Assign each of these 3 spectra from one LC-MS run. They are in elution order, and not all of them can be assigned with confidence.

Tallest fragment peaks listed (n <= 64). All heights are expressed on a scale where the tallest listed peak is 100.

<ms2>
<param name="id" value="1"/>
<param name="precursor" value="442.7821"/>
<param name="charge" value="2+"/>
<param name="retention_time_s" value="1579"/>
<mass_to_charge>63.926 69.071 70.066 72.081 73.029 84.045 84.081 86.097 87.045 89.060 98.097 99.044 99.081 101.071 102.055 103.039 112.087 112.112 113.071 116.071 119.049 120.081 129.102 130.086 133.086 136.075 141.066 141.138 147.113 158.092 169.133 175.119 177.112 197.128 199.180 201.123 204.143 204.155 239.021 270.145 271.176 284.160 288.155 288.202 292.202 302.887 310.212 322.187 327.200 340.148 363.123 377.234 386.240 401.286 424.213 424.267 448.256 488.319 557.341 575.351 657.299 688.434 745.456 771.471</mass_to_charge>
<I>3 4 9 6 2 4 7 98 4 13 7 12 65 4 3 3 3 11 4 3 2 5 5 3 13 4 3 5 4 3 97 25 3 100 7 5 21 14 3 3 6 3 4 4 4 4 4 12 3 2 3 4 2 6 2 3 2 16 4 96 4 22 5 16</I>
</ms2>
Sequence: LEAGIIIR
P(correct): 0.30
Runners-up: LQEILLR 0.05; IQELILR 0.05; other 0.60
Peak assignments under the best match: 84.045 is Imm-E-H2O; 86.097 is Imm-L/I; 102.055 is Imm-E; 112.087 is Imm-R-NH3; 158.092 is y1-NH3; 175.119 is y1; 271.176 is y2-NH3; 288.202 is y2; 377.234 is y7-H2O++; 386.240 is y7++; 401.286 is y3; 771.471 is y7

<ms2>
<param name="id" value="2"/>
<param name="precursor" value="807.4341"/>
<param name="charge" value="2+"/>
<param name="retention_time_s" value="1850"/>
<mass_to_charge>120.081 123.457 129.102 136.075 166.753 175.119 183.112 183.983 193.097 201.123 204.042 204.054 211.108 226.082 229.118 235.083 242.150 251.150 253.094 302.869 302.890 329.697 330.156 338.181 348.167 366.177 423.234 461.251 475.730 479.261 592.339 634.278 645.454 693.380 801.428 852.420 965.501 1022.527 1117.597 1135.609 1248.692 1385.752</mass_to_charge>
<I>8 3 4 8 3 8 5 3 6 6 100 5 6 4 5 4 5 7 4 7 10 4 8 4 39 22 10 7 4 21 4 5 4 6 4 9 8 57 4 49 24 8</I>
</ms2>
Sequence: not identified

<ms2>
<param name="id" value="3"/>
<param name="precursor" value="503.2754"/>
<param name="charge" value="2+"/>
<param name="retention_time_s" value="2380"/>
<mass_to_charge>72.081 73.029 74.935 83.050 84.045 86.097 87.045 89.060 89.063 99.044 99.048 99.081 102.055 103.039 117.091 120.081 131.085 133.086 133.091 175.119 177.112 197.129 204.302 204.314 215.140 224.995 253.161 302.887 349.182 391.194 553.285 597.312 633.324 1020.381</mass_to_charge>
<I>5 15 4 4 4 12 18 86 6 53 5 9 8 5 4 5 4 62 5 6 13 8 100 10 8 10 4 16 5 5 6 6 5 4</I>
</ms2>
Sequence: no peptide assigned

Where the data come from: Sample source (organism): Mus musculus. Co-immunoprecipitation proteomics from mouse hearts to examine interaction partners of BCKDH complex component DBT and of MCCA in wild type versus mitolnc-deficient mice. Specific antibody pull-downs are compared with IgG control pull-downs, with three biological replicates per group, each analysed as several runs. The sample: treatment: IgG control pull-down. Enzyme: trypsin. Run on Q Exactive, fragmented with HCD.